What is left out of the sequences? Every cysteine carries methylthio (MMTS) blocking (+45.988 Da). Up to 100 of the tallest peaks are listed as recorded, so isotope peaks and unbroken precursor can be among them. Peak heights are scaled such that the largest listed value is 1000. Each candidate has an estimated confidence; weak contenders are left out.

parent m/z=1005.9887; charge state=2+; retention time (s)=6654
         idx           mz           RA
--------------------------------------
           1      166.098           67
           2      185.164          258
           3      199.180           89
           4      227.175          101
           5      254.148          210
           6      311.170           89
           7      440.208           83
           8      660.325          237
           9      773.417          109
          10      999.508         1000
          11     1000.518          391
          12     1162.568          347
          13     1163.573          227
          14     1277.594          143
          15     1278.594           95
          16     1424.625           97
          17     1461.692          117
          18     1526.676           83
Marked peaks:
  199.180 a2
  227.175 b2
  660.325 y5
  773.417 y6
  999.508 y8
  1000.518 y8 isotope
  1162.568 y9
  1163.573 y9 isotope
  1277.594 y10
  1278.594 y10 isotope
  1424.625 y11
Interpretation: IITSATM(ox)DYPEINLEER
Match confidence: 0.90
Runners-up: -
Modified residues: oxidation on M7
Molecular formula: C86H139N21O32S
Matched intensity: 76%
Protein match: Protein MSN5 (MSN5, P52918)
Protein positions: 586-602
Observed mass: 2009.963 Da
Stretches of unproven order: T3-T6, P10-E11, N13-R17

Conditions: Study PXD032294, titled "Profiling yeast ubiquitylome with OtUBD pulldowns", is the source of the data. Source organism: Saccharomyces cerevisiae. Sample conditions: material: whole cell lysate, affinity pulldown eluate; medium: YPD; time: mid-exponential phase. Proteins were digested with trypsin. Acquisition instrument: Q Exactive.